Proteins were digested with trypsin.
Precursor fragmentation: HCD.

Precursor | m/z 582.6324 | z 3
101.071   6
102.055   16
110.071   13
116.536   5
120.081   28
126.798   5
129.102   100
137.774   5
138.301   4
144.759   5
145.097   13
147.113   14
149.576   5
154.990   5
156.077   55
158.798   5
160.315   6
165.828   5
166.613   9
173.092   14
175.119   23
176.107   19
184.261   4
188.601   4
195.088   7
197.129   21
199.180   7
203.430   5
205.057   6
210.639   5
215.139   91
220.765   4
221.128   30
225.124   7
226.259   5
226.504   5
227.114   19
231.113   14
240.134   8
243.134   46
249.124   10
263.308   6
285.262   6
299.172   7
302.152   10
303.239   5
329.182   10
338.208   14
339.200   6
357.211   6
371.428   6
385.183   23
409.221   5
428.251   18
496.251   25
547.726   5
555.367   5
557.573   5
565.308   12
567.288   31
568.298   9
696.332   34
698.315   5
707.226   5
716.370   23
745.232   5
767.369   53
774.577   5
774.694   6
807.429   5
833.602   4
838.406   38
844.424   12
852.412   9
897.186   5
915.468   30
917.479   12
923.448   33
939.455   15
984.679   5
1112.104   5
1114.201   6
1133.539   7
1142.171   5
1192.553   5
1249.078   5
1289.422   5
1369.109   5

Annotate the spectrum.
175.119 (y1 +R); 409.221 (y3 +YA); 496.251 (y4 +S); 567.288 (y5 +A); 696.332 (y6 +E); 767.369 (y7 +A); 838.406 (y8 +A); 939.455 (y9 +T); 1133.539 (y11 +GH); 243.134 (b2 +EL); 807.429 (b7); 225.124 (b2-H2O); 338.208 (b3-H2O); 102.055 (a1); 215.139 (a2); 428.251 (internal-IEKG); 110.071 (imm. H)

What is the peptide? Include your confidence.
ELIEKGHTAAEASYAR
ID confidence: high

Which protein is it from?
Unconventional myosin-Ig (MYO1G, B0I1T2), residues 337 to 352.